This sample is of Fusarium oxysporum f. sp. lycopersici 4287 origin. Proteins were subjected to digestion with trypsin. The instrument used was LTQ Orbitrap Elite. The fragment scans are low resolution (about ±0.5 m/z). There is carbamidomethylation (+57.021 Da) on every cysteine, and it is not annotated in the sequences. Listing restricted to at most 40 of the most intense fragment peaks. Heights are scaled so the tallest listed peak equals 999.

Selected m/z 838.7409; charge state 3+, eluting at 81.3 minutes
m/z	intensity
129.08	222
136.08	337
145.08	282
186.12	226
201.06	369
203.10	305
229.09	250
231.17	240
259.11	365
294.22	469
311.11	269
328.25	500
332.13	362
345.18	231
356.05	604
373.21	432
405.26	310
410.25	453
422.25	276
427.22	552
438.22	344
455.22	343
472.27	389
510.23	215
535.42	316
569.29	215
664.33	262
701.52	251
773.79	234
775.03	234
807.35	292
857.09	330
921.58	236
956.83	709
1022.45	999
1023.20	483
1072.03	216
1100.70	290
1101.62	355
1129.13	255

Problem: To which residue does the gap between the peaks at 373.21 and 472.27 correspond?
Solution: They sit 99.06 apart, and that matches valine (V) (residue mass 99.07).

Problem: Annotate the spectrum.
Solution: 294.22 (y2 +FK), 422.25 (y3 +Q), 535.42 (y4 +L), 664.33 (y5 +E), 1100.70 (y9), 701.52 (y12++ +TSL), 775.03 (y13++ +F), 956.83 (y16++ +AEY), 1022.45 (y17++ +M), 1072.03 (y18++ +V), 145.08 (b2 +SG), 259.11 (b3 +N), 373.21 (b4 +N), 472.27 (b5 +V), 129.08 (y1-H2O), 405.26 (y3-NH3), 455.22 (b5-NH3), 231.17 (a3), 345.18 (a4), 136.08 (imm(Y))

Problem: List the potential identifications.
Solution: SGNNVMAEYFTSLGKNHELQFK 99%

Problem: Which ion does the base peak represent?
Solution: The annotation at m/z 1022.45 is y17++, which stands for the last 17 residues (MAEYFTSLGKNHELQFK), charge 2+.

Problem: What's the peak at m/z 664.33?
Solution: m/z 664.33 is y5: the last 5 residues (ELQFK), charge 1+.

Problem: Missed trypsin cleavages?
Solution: Missed sites: 1, after K15.

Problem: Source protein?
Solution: Uncharacterized protein (FOXG_17014, A0A0J9WBF3), residues 176 to 197.